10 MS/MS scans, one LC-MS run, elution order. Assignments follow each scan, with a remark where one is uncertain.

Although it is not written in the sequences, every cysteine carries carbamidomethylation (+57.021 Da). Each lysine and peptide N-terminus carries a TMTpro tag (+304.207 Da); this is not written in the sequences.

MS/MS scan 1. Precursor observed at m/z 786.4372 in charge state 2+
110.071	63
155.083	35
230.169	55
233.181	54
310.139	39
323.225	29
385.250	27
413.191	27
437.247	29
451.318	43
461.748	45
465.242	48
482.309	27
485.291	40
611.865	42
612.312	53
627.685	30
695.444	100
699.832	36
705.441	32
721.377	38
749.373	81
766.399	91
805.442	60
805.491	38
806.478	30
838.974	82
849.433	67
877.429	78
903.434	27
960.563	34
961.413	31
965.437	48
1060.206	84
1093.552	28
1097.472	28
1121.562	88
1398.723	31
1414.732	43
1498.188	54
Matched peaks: y1 +K at 451.318 | y3 +LM at 695.444 | y5 +HQ at 960.563 | b1 +C at 465.242 | b2 +F at 612.312 | b3 +H at 749.373 | b4 +Q at 877.429 | b6 +LM at 1121.562 | y4-H2O at 805.491 | y4-NH3 at 806.478 | a1 at 437.247 | a3 at 721.377 | a4 at 849.433 | a6 at 1093.552 | internal FHQ at 413.191 | imm H at 110.071
Best candidate: CFHQLMK
How sure: 95%
Lower-ranked matches: none
Share of listed intensity explained: 44%
Species: Homo sapiens

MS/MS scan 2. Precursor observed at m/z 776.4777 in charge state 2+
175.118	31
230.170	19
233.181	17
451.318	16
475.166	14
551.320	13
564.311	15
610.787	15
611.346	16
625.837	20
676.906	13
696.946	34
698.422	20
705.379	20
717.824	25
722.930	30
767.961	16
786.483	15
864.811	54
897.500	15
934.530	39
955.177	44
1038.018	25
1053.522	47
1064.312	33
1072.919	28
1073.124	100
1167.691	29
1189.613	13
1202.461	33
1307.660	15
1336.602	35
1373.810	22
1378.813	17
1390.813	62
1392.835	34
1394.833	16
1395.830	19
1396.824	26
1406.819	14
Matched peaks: y1 +R at 175.118 | y5 at 611.346 | b5 at 1167.691 | precursor-NH3++ at 767.961
Best candidate: FGKPELPR
How sure: 90%
Lower-ranked matches: none
Share of listed intensity explained: 9%
Species: Homo sapiens

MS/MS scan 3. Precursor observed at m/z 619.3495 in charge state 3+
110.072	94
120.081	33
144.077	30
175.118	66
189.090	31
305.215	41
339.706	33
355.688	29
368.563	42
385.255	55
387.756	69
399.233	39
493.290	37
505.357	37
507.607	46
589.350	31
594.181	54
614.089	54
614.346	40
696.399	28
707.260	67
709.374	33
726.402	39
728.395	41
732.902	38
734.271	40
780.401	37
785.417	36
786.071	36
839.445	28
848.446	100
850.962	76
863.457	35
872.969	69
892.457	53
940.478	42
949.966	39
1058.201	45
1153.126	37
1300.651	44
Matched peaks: y1 +R at 175.118 | y3 +PL at 385.255 | y12++ at 732.902 | b2 +ST at 493.290 | b4 +SE at 709.374 | b5 +A at 780.401 | imm F at 120.081 | cleaved tag at 305.215
Best candidate: STSEAQFFLRPLR
How sure: 99%
Lower-ranked matches: none
Share of listed intensity explained: 19%
Species: Homo sapiens

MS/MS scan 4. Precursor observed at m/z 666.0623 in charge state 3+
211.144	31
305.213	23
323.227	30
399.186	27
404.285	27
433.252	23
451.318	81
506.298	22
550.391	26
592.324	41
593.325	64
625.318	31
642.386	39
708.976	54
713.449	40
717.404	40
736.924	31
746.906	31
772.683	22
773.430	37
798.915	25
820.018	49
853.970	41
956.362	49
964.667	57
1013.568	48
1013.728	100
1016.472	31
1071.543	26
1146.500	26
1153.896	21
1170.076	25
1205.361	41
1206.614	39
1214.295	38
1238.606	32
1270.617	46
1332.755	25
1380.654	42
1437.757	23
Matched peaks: y1 +K at 451.318 | y2 +V at 550.391 | y3 +Y at 713.449 | b2 +SN at 506.298 | b3 +S at 593.325 | cleaved tag at 305.213
Best candidate: SNSPPGLLNVYVK
How sure: 90%
Lower-ranked matches: none
Share of listed intensity explained: 17%
Species: Homo sapiens

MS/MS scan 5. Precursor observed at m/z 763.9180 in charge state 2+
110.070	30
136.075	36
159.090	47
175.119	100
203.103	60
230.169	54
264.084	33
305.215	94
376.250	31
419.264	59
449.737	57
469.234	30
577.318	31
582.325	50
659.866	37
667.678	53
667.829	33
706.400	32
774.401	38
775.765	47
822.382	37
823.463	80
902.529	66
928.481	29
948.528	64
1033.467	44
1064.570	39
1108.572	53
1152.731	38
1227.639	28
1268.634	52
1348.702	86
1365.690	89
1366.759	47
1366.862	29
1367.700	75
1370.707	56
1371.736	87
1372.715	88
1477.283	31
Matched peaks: y1 +R at 175.119 | y8 at 1108.572 | b1 +N at 419.264 | b2 +Y at 582.325 | b4 +LQ at 823.463 | y7-NH3 at 928.481 | imm Y at 136.075 | imm W at 159.090 | cleaved tag at 305.215
Best candidate: NYLQWLTER
How sure: 98%
Lower-ranked matches: none
Share of listed intensity explained: 26%
Species: Homo sapiens

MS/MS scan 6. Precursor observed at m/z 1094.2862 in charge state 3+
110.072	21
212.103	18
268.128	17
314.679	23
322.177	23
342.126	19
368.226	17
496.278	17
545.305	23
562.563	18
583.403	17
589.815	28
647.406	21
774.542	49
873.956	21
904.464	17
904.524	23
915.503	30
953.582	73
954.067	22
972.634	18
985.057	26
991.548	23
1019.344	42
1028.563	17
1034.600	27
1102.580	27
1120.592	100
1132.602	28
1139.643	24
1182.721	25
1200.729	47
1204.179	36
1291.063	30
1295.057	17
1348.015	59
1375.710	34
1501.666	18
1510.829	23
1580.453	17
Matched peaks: y4 at 774.542 | y8 at 1200.729 | y15++ at 953.582 | b3 +TQL at 647.406 | b5 +WA at 904.524 | b6 +S at 991.548 | b7 +E at 1120.592 | b10 +PGT at 1375.710 | y8-H2O at 1182.721 | b7-H2O at 1102.580 | internal PLPTS at 496.278
Best candidate: TQLWASEPGTPPLPTSLPSQNPILK
How sure: 90%
Lower-ranked matches: none
Share of listed intensity explained: 39%
Species: Homo sapiens

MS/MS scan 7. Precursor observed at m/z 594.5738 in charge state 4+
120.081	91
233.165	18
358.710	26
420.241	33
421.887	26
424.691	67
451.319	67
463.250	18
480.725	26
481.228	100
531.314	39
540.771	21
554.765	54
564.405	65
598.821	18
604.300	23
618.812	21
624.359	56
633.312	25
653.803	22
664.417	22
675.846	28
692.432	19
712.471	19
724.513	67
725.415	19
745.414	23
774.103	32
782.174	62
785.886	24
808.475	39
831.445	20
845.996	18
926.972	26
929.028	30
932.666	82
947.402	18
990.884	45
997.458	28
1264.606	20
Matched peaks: y1 +K at 451.319 | y2 +L at 564.405 | b1 +D at 420.241 | b4++ +MHC at 424.691 | b5++ +I at 481.228 | b6++ +F at 554.765 | b7++ +V at 604.300 | b8 +G at 1264.606 | imm F at 120.081
Best candidate: DMHCIFVGAESLFLK
How sure: 99%
Lower-ranked matches: none
Share of listed intensity explained: 36%
Species: Homo sapiens

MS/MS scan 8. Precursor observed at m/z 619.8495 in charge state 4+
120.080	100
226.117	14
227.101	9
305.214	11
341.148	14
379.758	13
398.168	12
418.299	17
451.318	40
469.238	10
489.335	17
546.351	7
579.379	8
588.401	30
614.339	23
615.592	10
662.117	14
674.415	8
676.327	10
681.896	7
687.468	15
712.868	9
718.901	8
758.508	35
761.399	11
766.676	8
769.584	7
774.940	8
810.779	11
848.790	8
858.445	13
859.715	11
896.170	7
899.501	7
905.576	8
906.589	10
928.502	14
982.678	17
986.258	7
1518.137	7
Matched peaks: y1 +K at 451.318 | y2 +Q at 579.379 | y5 +SDF at 928.502 | y10++ at 712.868 | b1 +I at 418.299 | b2 +A at 489.335 | b3 +V at 588.401 | b4 +V at 687.468 | b5 +A at 758.508 | b6 +F at 905.576 | precursor-NH3++++ at 615.592 | internal PE at 227.101 | internal PENG at 398.168 | imm F at 120.080 | cleaved tag at 305.214
Best candidate: IAVVAFFPENGVSDFQK
How sure: 99%
Lower-ranked matches: none
Share of listed intensity explained: 56%
Species: Homo sapiens

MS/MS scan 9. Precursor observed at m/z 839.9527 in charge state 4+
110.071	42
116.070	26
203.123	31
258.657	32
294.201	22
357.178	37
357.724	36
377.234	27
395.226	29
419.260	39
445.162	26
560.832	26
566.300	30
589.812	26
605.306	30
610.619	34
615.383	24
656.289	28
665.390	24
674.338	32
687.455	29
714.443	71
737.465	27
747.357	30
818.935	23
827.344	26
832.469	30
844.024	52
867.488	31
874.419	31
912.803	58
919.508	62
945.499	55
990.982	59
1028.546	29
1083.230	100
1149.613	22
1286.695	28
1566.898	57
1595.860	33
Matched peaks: y11 at 1566.898 | y12++ +P at 832.469 | y14++ +SS at 919.508 | y16++ +MS at 1028.546 | y18++ +EI at 1149.613 | b1 +N at 419.260 | b3 +PV at 615.383 | b4 +V at 714.443 | y13-NH3++ at 867.488
Best candidate: NPVVMVDEIMSSSPPKFTFPEAGLR
How sure: 90%
Lower-ranked matches: none
Share of listed intensity explained: 25%
Species: Homo sapiens

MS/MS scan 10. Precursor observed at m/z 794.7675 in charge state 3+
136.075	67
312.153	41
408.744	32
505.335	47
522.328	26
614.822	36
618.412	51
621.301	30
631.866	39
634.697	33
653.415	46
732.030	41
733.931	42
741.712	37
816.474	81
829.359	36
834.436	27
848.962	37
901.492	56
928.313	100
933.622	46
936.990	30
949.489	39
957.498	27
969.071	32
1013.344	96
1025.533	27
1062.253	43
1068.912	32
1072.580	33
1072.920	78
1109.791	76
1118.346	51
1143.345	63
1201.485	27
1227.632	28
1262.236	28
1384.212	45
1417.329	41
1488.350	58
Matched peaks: y5 at 621.301 | b2 +VT at 505.335 | b5 +PVD at 816.474 | y9-CH4SO at 957.498 | imm Y at 136.075
Best candidate: VTPVDYLLGVADLTGELM(+15.99)R
How sure: 60%
Lower-ranked matches: none

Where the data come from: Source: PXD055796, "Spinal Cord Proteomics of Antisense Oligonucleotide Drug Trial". Derived from Homo sapiens. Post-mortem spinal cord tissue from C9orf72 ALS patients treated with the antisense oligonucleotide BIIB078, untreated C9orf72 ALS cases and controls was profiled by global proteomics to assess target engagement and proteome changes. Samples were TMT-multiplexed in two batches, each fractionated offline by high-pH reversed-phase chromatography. Recorded for this sample: run type: fraction series; material: spinal cord tissue; extract: high-pH reversed-phase peptide fraction; fraction: 23. The proteins were cleaved with trypsin. Mass spectrometer Orbitrap Astral, fragmentation HCD.